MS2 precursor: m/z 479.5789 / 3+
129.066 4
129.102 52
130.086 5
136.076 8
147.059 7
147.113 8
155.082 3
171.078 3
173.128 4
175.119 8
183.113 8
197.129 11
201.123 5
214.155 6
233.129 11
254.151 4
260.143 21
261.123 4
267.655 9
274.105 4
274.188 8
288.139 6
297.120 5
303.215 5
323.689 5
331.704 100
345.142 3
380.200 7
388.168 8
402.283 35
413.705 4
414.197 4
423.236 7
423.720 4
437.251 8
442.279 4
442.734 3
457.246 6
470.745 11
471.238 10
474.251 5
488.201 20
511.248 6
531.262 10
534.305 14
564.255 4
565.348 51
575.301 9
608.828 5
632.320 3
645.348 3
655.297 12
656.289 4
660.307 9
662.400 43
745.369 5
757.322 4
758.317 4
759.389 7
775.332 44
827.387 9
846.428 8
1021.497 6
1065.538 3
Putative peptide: C[Propionamide]LKDEDPYVRK (likely, 70%); else none of these (long shot, 30%)
Measured neutral mass: 1435.715 Da
Fragment assignments:
129.066 4 n/a
129.102 52 y1-H2O
130.086 5 y1-NH3
136.076 8 Y immonium
147.059 7 a1
147.113 8 y1
155.082 3 n/a
171.078 3 n/a
173.128 4 n/a
175.119 8 n/a
183.113 8 n/a
197.129 11 n/a
201.123 5 n/a
214.155 6 n/a
233.129 11 int(PY-CO)
254.151 4 n/a
260.143 21 a2
261.123 4 int(PY)
267.655 9 n/a
274.105 4 n/a
274.188 8 n/a
288.139 6 b2
297.120 5 n/a
303.215 5 y2
323.689 5 n/a
331.704 100 y5++
345.142 3 n/a
380.200 7 n/a
388.168 8 b6++
402.283 35 y3
413.705 4 n/a
414.197 4 n/a
423.236 7 n/a
423.720 4 n/a
437.251 8 n/a
442.279 4 n/a
442.734 3 n/a
457.246 6 n/a
470.745 11 n/a
471.238 10 n/a
474.251 5 n/a
488.201 20 int(KDED)
511.248 6 y8++
531.262 10 b4
534.305 14 n/a
564.255 4 n/a
565.348 51 y4
575.301 9 y9++
608.828 5 n/a
632.320 3 n/a
645.348 3 n/a
655.297 12 n/a
656.289 4 n/a
660.307 9 b5
662.400 43 y5
745.369 5 n/a
757.322 4 b6-H2O
758.317 4 n/a
759.389 7 n/a
775.332 44 b6
827.387 9 n/a
846.428 8 n/a
1021.497 6 y8
1065.538 3 n/a

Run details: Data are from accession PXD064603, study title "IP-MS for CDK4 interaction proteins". Sample origin: Homo sapiens. Sample details: strain: HEK-293T; material: cells; genotype: Flag-CDK4 overexpression; treatment: anti-Flag immunoprecipitation; time: 48 h after transfection; extract: Flag M2-agarose pull-down, SDS-PAGE. The protease used was trypsin. Peptides were fragmented with HCD and the spectra were recorded on Orbitrap Fusion Lumos.